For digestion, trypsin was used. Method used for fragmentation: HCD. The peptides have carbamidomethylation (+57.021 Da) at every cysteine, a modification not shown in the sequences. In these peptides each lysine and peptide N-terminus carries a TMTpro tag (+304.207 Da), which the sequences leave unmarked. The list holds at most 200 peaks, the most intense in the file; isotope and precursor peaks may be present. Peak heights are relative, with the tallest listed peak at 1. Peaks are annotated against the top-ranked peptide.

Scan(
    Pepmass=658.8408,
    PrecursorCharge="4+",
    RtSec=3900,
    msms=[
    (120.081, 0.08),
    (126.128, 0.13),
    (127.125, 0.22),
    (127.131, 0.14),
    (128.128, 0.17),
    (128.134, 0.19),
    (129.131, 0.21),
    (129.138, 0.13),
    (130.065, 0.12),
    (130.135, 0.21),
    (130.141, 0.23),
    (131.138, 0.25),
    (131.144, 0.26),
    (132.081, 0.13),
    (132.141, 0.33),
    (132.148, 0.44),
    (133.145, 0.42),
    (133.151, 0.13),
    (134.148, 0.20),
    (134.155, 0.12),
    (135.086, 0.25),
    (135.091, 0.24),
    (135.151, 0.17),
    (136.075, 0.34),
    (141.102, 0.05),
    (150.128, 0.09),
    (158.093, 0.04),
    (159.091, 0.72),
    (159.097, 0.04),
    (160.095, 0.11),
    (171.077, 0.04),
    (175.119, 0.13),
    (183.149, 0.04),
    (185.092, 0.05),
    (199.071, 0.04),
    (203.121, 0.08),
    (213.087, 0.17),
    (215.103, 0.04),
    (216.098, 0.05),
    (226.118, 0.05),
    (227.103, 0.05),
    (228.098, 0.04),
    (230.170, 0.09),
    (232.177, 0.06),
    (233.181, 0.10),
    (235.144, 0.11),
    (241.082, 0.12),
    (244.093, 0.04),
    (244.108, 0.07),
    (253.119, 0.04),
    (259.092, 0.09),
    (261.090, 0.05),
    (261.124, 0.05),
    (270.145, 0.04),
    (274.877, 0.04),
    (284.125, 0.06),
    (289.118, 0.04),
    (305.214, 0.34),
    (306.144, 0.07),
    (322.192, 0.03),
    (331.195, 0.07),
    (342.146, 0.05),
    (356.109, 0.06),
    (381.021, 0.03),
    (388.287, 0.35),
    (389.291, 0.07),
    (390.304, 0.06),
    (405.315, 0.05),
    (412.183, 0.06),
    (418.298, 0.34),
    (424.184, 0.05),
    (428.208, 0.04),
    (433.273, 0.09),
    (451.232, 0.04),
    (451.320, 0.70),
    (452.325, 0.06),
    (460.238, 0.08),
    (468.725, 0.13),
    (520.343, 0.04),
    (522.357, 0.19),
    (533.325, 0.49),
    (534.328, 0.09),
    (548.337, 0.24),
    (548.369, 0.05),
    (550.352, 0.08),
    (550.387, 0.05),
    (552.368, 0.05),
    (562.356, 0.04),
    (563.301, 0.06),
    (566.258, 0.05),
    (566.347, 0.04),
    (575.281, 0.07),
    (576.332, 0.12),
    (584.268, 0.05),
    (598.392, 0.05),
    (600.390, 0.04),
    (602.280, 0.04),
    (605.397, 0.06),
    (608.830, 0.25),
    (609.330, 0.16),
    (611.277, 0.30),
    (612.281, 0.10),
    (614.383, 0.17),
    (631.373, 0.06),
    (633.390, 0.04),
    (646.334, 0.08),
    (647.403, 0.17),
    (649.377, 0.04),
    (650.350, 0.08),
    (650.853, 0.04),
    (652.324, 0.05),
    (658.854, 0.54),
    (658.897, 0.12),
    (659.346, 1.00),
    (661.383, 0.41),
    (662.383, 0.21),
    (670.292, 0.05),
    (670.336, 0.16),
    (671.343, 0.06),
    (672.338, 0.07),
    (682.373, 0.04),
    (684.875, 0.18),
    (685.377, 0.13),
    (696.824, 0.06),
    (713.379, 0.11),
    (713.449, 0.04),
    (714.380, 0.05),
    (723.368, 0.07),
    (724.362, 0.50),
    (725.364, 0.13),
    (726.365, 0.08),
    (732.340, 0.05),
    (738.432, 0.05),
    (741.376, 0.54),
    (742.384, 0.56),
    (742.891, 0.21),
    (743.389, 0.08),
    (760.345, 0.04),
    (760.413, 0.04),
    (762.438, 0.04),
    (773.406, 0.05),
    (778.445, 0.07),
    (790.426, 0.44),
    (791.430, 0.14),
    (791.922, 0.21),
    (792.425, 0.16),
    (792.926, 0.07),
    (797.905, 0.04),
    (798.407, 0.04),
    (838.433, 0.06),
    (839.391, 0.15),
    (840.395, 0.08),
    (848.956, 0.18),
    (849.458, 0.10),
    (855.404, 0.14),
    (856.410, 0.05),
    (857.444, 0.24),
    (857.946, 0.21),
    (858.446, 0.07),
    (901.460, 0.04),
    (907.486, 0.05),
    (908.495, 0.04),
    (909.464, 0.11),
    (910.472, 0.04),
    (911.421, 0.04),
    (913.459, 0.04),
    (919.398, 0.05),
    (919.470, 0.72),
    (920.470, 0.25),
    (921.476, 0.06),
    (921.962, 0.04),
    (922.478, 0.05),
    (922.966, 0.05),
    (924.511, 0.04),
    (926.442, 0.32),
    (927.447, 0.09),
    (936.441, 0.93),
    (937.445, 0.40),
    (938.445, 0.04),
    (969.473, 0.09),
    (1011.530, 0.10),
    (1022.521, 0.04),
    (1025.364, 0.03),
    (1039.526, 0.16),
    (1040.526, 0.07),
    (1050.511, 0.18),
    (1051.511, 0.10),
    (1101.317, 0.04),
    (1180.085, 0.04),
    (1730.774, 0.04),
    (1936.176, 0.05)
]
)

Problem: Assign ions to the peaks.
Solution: 175.119: y1, 611.277: y5, 306.144: y5(2+), 724.362: y6, 839.391: y7, 936.441: y8, 468.725: y8(2+), 684.875: y9(2+), 742.384: y10(2+), 791.922: y11(2+), 857.444: y12(2+), 921.962: y13(2+), 418.298: b1, 533.325: b2, 661.383: b3, 790.426: b4, 919.470: b5, 1050.511: b6, 848.956: b9(2+), 1011.530: b12(2+), 158.093: y1-NH3, 913.459: y13-NH3(2+), 773.406: b4-NH3, 901.460: b5-H2O, 390.304: a1, 633.390: a3, 1022.521: a6, 185.092: internal PD-CO, 213.087: internal PD, 215.103: internal VD, 216.098: internal DQ-CO, 241.082: internal EE-H2O, 244.093: internal DQ, 259.092: internal EE, 261.090: internal EM, 520.343: internal DK-CO, 548.337: internal DK, 647.403: internal VDK, 760.413: internal DKPD, 778.445: internal MVDK, 136.075: immonium Y, 305.214: whole tag, 126.128: reporter, 127.125: reporter, 127.131: reporter, 128.128: reporter, 128.134: reporter, 129.131: reporter, 129.138: reporter, 130.135: reporter, 130.141: reporter, 131.138: reporter, 131.144: reporter, 132.141: reporter, 132.148: reporter, 133.145: reporter, 133.151: reporter, 134.148: reporter, 134.155: reporter, 135.151: reporter, 534.328: b2 iso1, 612.281: y5 iso1, 662.383: b3 iso1, 685.377: y9(2+) iso1, 725.364: y6 iso1, 726.365: y6 iso2, 742.891: y10(2+) iso1, 743.389: y10(2+) iso2, 791.430: b4 iso1, 792.425: y11(2+) iso1, 792.926: y11(2+) iso2, 840.395: y7 iso1, 849.458: b9(2+) iso1, 857.946: y12(2+) iso1, 858.446: y12(2+) iso2, 920.470: b5 iso1, 921.476: b5 iso2, 922.478: b5 iso3, 937.445: y8 iso1, 938.445: y8 iso2, 1051.511: b6 iso1

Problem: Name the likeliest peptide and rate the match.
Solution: LDQEEMVDKPDIGSYER
Confidence: very high, 99%